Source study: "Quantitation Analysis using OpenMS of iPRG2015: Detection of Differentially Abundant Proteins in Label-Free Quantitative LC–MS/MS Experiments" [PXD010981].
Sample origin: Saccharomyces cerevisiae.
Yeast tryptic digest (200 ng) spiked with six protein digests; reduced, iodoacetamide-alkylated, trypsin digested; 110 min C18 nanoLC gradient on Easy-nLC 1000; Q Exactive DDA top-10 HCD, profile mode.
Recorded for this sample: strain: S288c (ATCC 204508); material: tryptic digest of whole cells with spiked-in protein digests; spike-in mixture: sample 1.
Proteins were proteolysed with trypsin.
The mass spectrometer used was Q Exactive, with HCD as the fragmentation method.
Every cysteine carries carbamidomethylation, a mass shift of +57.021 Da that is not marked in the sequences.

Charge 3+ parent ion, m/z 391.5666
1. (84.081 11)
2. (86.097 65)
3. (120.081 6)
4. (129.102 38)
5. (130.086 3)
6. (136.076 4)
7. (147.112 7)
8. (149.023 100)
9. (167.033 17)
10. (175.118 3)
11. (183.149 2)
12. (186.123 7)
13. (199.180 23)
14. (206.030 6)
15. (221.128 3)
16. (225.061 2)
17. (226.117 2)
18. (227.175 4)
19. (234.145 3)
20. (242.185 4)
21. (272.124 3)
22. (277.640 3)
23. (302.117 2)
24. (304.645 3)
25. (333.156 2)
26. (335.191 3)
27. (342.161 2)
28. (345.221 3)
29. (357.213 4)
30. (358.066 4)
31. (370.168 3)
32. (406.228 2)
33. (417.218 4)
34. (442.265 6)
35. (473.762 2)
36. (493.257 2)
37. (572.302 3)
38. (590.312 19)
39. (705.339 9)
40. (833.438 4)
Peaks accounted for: 147.112 y1 +K, 234.145 y2 +S, 335.191 y3 +T, 406.228 y4 +A, 493.257 y5 +S, 590.312 y6 +P, 705.339 y7 +D, 833.438 y8 +K, 417.218 y8++, 473.762 y9++ +L, 227.175 b2 +II, 129.102 y1-H2O, 130.086 y1-NH3, 572.302 y6-H2O, 199.180 a2, 357.213 int. LKD, 84.081 imm(K-NH3), 86.097 imm(L/I)
Interpretation: IILKDPSATSK
Confidence in the match: 99%
Lower-ranked matches: n/a
Chemical formula: C52H93N13O17
Theoretical neutral mass: 1171.6812 Da
Mass error: -2.8 ppm
Share of listed intensity explained: 52%
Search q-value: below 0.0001
Source protein: U3 small nucleolar RNA-associated protein MPP10 (MPP10, P47083)
Residues: 15-25
Observed mass: 1171.678 Da
Order not fixed by the main ion series: none